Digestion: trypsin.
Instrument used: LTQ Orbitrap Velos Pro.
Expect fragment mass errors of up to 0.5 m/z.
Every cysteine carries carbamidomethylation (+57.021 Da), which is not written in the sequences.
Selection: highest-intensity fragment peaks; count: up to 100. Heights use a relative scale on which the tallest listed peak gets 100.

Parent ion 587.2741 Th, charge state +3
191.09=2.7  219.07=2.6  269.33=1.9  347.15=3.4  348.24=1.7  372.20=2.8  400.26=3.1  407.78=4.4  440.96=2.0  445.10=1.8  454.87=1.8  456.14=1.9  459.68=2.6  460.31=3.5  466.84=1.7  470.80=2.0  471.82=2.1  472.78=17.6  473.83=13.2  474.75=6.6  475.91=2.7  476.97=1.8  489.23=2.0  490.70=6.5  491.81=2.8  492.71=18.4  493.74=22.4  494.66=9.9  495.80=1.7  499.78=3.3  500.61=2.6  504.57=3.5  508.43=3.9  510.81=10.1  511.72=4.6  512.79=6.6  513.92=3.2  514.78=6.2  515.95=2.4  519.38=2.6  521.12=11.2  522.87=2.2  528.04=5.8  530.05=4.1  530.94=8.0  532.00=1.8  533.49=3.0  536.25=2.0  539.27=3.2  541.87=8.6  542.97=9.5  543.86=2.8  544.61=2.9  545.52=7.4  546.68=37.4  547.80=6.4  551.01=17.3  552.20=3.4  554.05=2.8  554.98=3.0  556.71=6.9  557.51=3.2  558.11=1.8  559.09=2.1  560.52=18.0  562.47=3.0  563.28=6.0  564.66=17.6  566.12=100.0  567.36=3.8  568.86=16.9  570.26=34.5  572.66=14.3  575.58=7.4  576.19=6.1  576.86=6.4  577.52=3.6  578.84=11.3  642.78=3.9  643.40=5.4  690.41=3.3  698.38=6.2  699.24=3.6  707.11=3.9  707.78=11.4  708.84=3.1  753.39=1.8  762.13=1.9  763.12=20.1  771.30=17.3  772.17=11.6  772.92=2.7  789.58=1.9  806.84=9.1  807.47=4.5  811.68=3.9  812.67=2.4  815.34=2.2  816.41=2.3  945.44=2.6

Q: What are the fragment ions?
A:
a2: 191.09
b2: 219.07
y5: 563.28
b12++ or y12++: 707.78
y13++: 771.30
y14++: 806.84
b7: 815.34
y8: 945.44

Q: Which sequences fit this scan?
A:
1. M(ox)AQENPKMHNSEISK [good, 95%]